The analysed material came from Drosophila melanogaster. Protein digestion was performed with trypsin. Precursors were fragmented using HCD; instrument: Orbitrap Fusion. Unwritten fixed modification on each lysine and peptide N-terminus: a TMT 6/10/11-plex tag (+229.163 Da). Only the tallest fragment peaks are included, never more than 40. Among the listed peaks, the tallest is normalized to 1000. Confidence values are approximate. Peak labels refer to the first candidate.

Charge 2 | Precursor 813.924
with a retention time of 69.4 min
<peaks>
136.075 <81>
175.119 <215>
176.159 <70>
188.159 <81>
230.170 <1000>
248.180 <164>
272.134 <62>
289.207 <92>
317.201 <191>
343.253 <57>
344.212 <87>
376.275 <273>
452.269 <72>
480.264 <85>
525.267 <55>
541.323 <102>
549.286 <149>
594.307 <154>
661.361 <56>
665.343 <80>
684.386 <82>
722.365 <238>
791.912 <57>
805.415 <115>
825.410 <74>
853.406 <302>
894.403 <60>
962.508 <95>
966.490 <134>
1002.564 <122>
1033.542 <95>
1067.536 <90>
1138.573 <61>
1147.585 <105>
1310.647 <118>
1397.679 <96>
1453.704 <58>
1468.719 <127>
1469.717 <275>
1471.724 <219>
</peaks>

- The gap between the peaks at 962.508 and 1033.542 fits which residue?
  The two peaks differ by 71.034; this matches alanine (A), residue mass 71.037.

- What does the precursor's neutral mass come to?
  Subtract 1.00728 from the m/z and multiply the result by 2: 1625.833 Da.

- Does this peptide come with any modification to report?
  No reportable modification.

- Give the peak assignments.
  136.075	immonium Y
175.119	y1
230.170	intact tag
272.134	y2-NH3
289.207	a1
317.201	b1
452.269	a2
480.264	b2
594.307	b3
661.361	y6
665.343	b4
722.365	b5
805.415	parent-NH3²⁺
825.410	a6
853.406	b6
962.508	y9
966.490	b7
1033.542	y10
1067.536	b8
1138.573	b9
1147.585	y11
1310.647	y12

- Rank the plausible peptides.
  - SYNAGMLTALSNR (confident)